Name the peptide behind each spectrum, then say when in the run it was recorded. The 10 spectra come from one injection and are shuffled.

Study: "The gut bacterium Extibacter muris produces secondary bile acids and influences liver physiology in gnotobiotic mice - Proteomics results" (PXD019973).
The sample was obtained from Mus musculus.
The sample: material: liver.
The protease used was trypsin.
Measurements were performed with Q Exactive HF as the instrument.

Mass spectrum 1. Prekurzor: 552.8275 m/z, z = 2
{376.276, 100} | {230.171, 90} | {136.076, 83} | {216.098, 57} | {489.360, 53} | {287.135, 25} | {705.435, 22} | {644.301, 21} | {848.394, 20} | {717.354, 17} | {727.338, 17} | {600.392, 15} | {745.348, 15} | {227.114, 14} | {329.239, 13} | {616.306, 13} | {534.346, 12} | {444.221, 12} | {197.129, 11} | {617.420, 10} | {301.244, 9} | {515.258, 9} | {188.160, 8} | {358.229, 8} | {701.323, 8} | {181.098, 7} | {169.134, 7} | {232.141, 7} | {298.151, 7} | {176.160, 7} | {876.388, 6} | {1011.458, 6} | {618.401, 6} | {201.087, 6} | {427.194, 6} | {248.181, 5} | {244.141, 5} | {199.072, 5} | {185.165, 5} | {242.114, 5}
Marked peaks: 199.072 = b2-NH3 | 216.098 = b2 | 230.171 = whole tag | 287.135 = b3 | 376.276 = y1 | 489.360 = y2 | 600.392 = y3-H2O | 618.401 = y3 | 705.435 = y4
Suggested sequence: TNAISEIK(tmt) (99%)
Recorded at 43.9 min

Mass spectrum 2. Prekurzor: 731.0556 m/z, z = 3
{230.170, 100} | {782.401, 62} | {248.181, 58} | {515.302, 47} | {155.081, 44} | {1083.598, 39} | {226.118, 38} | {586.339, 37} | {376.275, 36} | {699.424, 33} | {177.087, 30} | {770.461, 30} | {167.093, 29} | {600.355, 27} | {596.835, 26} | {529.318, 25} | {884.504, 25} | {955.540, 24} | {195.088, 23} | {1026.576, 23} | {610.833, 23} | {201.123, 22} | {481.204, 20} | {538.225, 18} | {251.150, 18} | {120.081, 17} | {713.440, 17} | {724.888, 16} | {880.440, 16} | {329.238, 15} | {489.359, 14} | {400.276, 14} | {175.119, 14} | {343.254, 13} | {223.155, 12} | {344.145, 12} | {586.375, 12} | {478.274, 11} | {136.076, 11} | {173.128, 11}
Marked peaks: 177.087 = y2 | 226.118 = PGA internal | 230.170 = whole tag | 329.238 = b1 | 344.145 = LDD internal | 400.276 = b2 | 481.204 = HLDD internal | 515.302 = b3 | 586.339 = b4 | 610.833 = b11^2 | 699.424 = b5 | 724.888 = b13^2 | 770.461 = b6 | 782.401 = b14^2 | 884.504 = b7 | 955.540 = b8 | 1026.576 = b9 | 1083.598 = b10
Suggested sequence: (tmt)-VADALANAAGHLDDLPGALSA (99%)
Recorded at 106.0 min

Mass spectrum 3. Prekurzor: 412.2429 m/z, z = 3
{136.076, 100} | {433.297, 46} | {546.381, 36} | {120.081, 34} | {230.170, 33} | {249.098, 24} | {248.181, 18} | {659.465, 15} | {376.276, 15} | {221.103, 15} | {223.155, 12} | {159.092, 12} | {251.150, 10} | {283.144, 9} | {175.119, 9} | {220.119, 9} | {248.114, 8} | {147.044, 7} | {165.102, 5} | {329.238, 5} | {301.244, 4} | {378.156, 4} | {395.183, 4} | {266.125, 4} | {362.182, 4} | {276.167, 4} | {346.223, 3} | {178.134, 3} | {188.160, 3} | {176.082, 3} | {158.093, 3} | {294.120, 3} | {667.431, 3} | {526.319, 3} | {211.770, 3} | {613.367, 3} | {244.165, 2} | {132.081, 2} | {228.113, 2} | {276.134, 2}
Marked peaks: 120.081 = imm(F) | 136.076 = imm(Y) | 223.155 = HL-CO internal | 230.170 = whole tag | 251.150 = HL internal | 266.125 = QH internal | 276.134 = FQ internal | 283.144 = a2 | 376.276 = y1 | 433.297 = y2 | 546.381 = y3 | 659.465 = y4
Suggested sequence: YFQHLLGK(tmt) (98%)
Recorded at 54.8 min

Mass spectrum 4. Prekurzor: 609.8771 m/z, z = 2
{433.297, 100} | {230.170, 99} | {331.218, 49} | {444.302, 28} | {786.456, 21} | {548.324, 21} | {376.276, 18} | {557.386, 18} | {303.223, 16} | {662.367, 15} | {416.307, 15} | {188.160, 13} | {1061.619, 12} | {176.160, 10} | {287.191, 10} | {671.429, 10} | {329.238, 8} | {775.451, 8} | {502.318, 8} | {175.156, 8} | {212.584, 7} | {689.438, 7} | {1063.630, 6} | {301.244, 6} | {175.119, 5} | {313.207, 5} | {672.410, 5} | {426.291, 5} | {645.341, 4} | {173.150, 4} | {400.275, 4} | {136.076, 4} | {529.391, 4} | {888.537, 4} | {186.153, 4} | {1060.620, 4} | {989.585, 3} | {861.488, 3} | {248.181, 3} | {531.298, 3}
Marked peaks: 230.170 = whole tag | 303.223 = a1 | 331.218 = b1 | 376.276 = y1 | 416.307 = a2 | 426.291 = b2-H2O | 433.297 = y2 | 444.302 = b2 | 529.391 = a3 | 531.298 = y3-NH3 | 548.324 = y3 | 557.386 = b3 | 645.341 = y4-NH3 | 662.367 = y4 | 671.429 = b4 | 775.451 = y5 | 786.456 = b5 | 888.537 = y6
Suggested sequence: (tmt)-TILNN(deam)GK(tmt) (99%)
Recorded at 52.3 min

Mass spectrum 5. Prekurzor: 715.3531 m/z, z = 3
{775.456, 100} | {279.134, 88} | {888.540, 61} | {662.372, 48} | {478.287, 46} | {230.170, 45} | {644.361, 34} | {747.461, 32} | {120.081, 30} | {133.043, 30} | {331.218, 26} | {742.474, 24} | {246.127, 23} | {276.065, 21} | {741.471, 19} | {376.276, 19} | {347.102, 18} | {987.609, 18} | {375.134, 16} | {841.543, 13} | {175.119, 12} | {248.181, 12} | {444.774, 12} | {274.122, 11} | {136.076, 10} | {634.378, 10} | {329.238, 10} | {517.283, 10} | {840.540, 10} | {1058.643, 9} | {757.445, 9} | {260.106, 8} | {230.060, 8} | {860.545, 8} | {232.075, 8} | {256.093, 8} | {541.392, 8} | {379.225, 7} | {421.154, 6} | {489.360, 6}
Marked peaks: 120.081 = imm(F) | 133.043 = imm(C(cam)) | 136.076 = imm(Y) | 230.170 = whole tag | 232.075 = AC(cam) internal | 246.127 = C(cam)L-CO internal | 260.106 = VC(cam) internal | 274.122 = C(cam)L internal | 276.065 = C(cam)D internal | 279.134 = y2 | 331.218 = b1 | 347.102 = AC(cam)D internal | 375.134 = C(cam)DV internal | 421.154 = y3-H2O | 478.287 = b2 | 634.378 = a4 | 644.361 = b4-H2O | 662.372 = b4 | 747.461 = a5 | 757.445 = b5-H2O | 775.456 = b5 | 860.545 = a6 | 888.540 = b6 | 987.609 = b7 | 1058.643 = b8
Suggested sequence: (tmt)-TFPSLLVAC(cam)DVC(cam)LC(cam)PY (99%)
Recorded at 113.8 min

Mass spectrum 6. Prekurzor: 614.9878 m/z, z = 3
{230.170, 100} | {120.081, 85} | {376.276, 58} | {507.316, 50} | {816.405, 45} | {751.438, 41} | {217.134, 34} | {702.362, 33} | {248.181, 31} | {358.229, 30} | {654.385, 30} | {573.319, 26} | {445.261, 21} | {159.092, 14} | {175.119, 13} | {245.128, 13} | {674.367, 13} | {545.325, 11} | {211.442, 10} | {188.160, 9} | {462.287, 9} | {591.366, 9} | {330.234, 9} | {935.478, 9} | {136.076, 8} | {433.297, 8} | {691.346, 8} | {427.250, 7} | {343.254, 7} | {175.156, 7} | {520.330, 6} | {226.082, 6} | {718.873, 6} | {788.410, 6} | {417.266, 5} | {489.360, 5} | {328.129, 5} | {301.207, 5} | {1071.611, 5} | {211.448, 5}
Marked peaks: 120.081 = imm(F) | 217.134 = PF-CO internal | 230.170 = whole tag | 245.128 = PF internal | 330.234 = a1 | 358.229 = b1 | 376.276 = y1 | 417.266 = a2 | 427.250 = b2-H2O | 445.261 = b2 | 507.316 = y2 | 545.325 = a3 | 573.319 = b3 | 654.385 = y3 | 674.367 = a4 | 702.362 = b4 | 751.438 = y4 | 788.410 = a5 | 816.405 = b5
Suggested sequence: (tmt)-QSQENFEPFMK(tmt) (99%)
Recorded at 71.7 min

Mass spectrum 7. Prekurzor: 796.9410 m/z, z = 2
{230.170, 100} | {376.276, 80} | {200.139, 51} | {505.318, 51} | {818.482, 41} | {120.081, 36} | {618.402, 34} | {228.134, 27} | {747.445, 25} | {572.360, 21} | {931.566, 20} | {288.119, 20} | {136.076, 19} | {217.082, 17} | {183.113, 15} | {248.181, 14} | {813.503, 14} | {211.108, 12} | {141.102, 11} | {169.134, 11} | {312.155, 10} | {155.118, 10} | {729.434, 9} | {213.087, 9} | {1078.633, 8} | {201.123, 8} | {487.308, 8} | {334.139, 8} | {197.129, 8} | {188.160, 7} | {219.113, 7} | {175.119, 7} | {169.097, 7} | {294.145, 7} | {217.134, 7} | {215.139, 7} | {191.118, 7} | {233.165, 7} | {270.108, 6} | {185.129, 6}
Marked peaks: 120.081 = imm(F) | 185.129 = LA internal | 191.118 = AF-CO internal | 197.129 = LT-H2O internal | 200.139 = a2 | 211.108 = b2-NH3 | 215.139 = LT internal | 217.082 = TD internal | 219.113 = AF internal | 228.134 = b2 | 230.170 = whole tag | 270.108 = TDA-H2O internal | 288.119 = TDA internal | 312.155 = b3-NH3 | 334.139 = DAF internal | 376.276 = y1 | 487.308 = y2-H2O | 505.318 = y2 | 618.402 = y3 | 729.434 = y4-H2O | 747.445 = y4 | 818.482 = y5 | 931.566 = y6 | 1078.633 = y7
Suggested sequence: NLTDAFLAEIEK(tmt) (99%)
Recorded at 100.2 min

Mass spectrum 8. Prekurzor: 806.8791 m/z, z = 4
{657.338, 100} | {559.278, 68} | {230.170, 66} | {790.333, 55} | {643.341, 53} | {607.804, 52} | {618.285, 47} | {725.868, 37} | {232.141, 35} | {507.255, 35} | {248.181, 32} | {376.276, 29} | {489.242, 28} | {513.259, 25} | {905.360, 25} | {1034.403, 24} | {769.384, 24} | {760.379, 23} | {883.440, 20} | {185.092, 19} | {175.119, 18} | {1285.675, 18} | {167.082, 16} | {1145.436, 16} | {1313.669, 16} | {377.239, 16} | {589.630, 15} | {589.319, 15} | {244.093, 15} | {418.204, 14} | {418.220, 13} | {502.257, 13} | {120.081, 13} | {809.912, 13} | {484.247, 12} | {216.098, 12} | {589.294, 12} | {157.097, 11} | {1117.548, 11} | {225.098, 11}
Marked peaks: 120.081 = imm(F) | 157.097 = PS-CO internal | 167.082 = PS-H2O internal | 175.119 = y1 | 185.092 = PS internal | 216.098 = EN-CO internal | 225.098 = HS internal | 230.170 = whole tag | 232.141 = y2 | 244.093 = EN internal | 377.239 = b1 | 418.204 = y4 | 484.247 = b10^3 | 489.242 = y5 | 502.257 = b6^2 | 513.259 = b11^3 | 559.278 = b7^2 | 589.294 = b13^3 | 589.319 = b3 | 589.630 = b13^3 isotope | 607.804 = b8^2 | 618.285 = y6 | 657.338 = b9^2 | 725.868 = b10^2 | 760.379 = b11-H2O^2 | 769.384 = b11^2 | 790.333 = y8 | 809.912 = b12-H2O^2 | 883.440 = b13^2 | 905.360 = y9 | 1034.403 = y10 | 1117.548 = b7 | 1145.436 = y11-NH3 | 1285.675 = a9 | 1313.669 = b9
Suggested sequence: (tmt)-FPDREENPVHSVEPSIQEN(deam)GDEAGEGR (99%)
Recorded at 59.2 min

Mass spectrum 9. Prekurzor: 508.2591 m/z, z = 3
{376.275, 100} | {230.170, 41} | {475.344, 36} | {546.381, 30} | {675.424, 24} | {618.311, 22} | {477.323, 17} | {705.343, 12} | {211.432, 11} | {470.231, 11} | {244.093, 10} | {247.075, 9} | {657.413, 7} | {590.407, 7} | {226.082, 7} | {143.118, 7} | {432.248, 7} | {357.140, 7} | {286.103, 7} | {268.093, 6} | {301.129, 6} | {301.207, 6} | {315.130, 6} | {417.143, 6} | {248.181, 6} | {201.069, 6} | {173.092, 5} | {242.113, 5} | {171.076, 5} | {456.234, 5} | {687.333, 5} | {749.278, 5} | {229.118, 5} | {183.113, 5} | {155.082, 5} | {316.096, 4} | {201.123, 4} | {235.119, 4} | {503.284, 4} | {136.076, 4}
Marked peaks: 155.082 = TA-H2O internal | 173.092 = TA internal | 201.123 = EV-CO internal | 226.082 = NE-H2O internal | 229.118 = EV internal | 230.170 = whole tag | 244.093 = NE internal | 247.075 = b2 | 315.130 = ANE internal | 316.096 = b3-H2O | 376.275 = y1 | 417.143 = b4-H2O | 475.344 = y2 | 546.381 = y3 | 657.413 = y4-H2O | 675.424 = y4 | 749.278 = b7
Suggested sequence: MDSTANEVEAVK(tmt) (99%)
Recorded at 47.9 min

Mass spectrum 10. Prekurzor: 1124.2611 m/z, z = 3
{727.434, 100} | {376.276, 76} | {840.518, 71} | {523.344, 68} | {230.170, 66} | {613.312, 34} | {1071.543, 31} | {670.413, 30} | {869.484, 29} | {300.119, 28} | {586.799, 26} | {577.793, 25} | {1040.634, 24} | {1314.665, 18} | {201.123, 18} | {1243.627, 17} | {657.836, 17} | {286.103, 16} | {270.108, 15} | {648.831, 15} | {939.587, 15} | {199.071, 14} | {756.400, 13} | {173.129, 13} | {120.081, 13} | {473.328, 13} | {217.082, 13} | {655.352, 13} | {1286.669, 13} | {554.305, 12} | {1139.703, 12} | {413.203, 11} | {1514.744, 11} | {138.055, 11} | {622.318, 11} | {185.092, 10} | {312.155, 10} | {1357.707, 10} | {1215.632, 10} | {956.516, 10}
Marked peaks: 120.081 = imm(F) | 173.129 = LS-CO internal | 199.071 = DT-H2O internal | 201.123 = LS internal | 217.082 = DT internal | 230.170 = whole tag | 376.276 = y1 | 523.344 = y2 | 554.305 = b6 | 577.793 = b12-H2O^2 | 586.799 = b12^2 | 613.312 = b13-H2O^2 | 622.318 = b13^2 | 648.831 = b14-H2O^2 | 655.352 = b7 | 657.836 = b14^2 | 670.413 = y3 | 727.434 = y4 | 756.400 = b8 | 840.518 = y5 | 869.484 = b9 | 939.587 = y6 | 956.516 = b10 | 1040.634 = y7 | 1071.543 = b11 | 1139.703 = y8 | 1215.632 = a13 | 1243.627 = b13 | 1286.669 = a14 | 1314.665 = b14 | 1514.744 = b16
Suggested sequence: RTGPAATTLSDTAAAESLVDSSEVTVIGFFK(tmt) (99%)
Recorded at 109.2 min